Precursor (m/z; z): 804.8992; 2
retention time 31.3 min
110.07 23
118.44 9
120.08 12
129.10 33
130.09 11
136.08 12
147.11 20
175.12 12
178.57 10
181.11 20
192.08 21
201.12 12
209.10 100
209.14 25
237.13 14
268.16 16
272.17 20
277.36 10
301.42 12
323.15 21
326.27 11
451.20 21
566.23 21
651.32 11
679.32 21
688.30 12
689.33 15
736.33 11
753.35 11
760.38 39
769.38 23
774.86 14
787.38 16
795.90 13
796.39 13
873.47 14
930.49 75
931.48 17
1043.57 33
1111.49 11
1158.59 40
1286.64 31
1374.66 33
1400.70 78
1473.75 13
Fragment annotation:
175.12,y1 +R
272.17,y2 +P
689.33,y6
760.38,y7 +A
873.47,y8 +L
930.49,y9 +G
1043.57,y10 +L
1158.59,y11 +D
1286.64,y12 +Q
1400.70,y13 +N
769.38,y14++ +H
209.10,b2 +AH
323.15,b3 +N
451.20,b4 +Q
566.23,b5 +D
679.32,b6 +L
736.33,b7 +G
181.11,a2
651.32,a6
795.90,parent-H2O++
796.39,parent-NH3++
110.07,imm H
Top hit: AHNQDLGLAGSC[+57.0215]LPR - 0.99
PTMs: carbamidomethylation on C12
Calculated mass: 1607.7838 Da
Precursor error: +0.0 ppm
Protein match: Uncharacterized protein col4a2 (col4a2, A0A8M6Z838)

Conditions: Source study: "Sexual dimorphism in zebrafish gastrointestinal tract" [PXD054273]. The sample was sourced from Danio rerio. Sample details: material: gastrointestinal tract. The proteins had been digested by trypsin. Mass spectrometer: Q Exactive HF. Fragmentation method: HCD.